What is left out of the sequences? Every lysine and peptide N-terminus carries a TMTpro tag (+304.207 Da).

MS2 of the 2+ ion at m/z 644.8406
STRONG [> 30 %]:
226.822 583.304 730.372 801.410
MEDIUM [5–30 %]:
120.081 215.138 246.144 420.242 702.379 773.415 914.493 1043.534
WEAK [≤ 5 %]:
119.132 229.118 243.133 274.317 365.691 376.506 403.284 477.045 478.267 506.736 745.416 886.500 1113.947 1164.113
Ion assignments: 246.144 = y2 +LN | 420.242 = b1 +D | 583.304 = b2 +Y | 730.372 = b3 +F | 801.410 = b4 +A | 914.493 = b5 +I | 1043.534 = b6 +E | 229.118 = y2-NH3 | 702.379 = a3 | 773.415 = a4 | 886.500 = a5 | 215.138 = internal IE-CO | 243.133 = internal IE | 120.081 = immonium F
Match: DYFAIELN
Confidence: confident
Next best: none in contention
Chemical formula: C54[13C]7H90N10[15N]2O18
Calculated monoisotopic mass: 1287.6672 Da
Explained intensity: 77%
Bonds covered: 6 of 7
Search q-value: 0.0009
Measured neutral mass: 1287.667 Da
Order taken from the database: L7-N8

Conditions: The digestion used trypsin. Spectrometer: Orbitrap Fusion Lumos.